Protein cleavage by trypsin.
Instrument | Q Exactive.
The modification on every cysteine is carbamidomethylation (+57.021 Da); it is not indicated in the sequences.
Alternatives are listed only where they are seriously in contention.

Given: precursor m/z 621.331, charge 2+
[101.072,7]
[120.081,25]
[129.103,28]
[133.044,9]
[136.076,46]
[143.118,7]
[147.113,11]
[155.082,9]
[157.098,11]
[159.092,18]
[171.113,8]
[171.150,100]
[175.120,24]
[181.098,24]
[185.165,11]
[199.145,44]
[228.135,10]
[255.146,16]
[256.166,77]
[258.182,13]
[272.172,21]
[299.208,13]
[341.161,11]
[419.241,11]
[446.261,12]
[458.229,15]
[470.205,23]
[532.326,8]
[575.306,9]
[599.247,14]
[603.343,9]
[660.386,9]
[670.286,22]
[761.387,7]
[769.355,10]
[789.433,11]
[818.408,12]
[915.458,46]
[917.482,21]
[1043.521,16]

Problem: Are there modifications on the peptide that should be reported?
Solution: No.

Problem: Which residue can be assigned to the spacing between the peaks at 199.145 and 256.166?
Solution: Taking the difference yields 57.021, in agreement with glycine (G), residue mass 57.021.

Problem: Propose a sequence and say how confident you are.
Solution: VVGAPGWEEAVK - near certain

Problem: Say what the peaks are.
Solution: 129.10 [y1-H2O+]; 143.12 [int. AV-CO]; 147.11 [y1+]; 155.08 [int. PG]; 157.10 [int. VG]; 159.09 [immonium W]; 171.11 [int. AV]; 171.15 [a2+]; 199.15 [b2+]; 228.14 [int. VGA]; 256.17 [b3+]; 299.21 [y3-H2O+]; 341.16 [int. PGW]; 446.26 [y4+]; 458.23 [y8++]; 470.21 [int. PGWE]; 575.31 [y5+]; 599.25 [int. PGWEE]; 670.29 [int. PGWEEA]; 761.39 [y6+]; 818.41 [y7+]; 915.46 [y8+]; 1043.52 [y10+]

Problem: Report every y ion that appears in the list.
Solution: y1, y4, y5, y6, y7, y8 and y10.

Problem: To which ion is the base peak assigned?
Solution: At m/z 171.150 the ion is a2+, which denotes the first 2 residues (VV), charge 1+, minus CO.

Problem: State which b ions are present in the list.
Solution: b2 and b3.

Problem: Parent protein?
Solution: Large ribosomal subunit protein uL13m (mrpl23, Q7SBV6), residues 162 to 173.